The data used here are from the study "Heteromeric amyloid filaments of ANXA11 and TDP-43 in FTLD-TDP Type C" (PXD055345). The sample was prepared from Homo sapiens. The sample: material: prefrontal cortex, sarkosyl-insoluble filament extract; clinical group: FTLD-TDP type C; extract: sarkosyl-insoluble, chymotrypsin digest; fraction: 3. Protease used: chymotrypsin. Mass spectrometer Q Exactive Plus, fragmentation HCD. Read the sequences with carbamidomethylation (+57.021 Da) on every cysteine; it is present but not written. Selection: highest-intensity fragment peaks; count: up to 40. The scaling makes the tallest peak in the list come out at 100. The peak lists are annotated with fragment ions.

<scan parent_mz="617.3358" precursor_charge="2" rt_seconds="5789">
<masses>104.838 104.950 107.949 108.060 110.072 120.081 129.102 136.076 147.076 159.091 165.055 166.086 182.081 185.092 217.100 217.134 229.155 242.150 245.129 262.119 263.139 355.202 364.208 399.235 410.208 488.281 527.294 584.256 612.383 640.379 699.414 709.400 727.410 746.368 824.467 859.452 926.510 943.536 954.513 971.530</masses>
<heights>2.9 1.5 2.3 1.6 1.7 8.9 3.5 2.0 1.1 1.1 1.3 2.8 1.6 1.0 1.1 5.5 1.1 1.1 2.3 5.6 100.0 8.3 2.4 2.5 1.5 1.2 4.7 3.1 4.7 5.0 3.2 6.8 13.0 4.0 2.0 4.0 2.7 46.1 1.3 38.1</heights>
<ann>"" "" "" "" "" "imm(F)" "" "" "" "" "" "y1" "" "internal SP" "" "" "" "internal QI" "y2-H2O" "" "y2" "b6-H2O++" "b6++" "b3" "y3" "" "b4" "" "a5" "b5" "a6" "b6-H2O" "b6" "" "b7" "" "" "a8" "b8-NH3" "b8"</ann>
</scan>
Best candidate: RLEQISPFPF
How sure: possible
Close rivals: RIEQLSPFPF - possible
Leucine and isoleucine cannot be told apart here.